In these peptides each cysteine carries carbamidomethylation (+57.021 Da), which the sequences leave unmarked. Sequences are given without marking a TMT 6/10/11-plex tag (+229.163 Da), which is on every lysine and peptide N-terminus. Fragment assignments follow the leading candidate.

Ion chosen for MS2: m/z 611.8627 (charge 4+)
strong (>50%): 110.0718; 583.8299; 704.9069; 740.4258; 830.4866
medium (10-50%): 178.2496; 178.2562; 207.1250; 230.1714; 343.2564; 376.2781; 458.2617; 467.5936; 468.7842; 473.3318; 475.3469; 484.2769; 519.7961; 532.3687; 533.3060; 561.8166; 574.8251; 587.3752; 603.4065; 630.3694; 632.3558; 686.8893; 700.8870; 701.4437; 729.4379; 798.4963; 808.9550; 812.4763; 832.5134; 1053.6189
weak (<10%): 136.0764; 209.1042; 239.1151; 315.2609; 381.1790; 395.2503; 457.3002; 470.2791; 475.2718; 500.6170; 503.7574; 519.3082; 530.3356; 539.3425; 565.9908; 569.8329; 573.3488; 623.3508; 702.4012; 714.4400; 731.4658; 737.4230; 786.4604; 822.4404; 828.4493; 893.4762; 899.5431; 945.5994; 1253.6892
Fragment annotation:
376.2781 y1
475.3469 y2
532.3687 y3
603.4065 y4
731.4658 y5
832.5134 y6
945.5994 y7
395.2503 b3(2+)
468.7842 b4(2+)
533.3060 b5(2+)
583.8299 b6(2+)
632.3558 b7(2+)
700.8870 b8(2+)
467.5936 b8(3+)
500.6170 b9(3+)
714.4400 y5-NH3
574.8251 b6-H2O(2+)
623.3508 b7-H2O(2+)
110.0718 immonium H
230.1714 tag ion
Top hit: DKSFETPHVLTQAGVK
Confidence in the match: confident
Theoretical neutral mass: 2443.4043 Da | Bond coverage: 13 of 15 | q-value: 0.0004 | Protein: Amidohydrolase (Dhaf_1389, B8G2C7) | Protein's organism: Desulfitobacterium hafniense | Order not fixed by the main ion series: D1-S3

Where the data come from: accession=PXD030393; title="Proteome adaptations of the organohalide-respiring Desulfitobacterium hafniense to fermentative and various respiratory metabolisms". The sample comes from Desulfitobacterium hafniense DCB-2. Sample conditions: strain: DCB-2; material: cells; extract: OFF-Gel peptide fraction; fraction: 09. For digestion, trypsin was used. Run on Orbitrap Fusion Lumos, fragmented with HCD.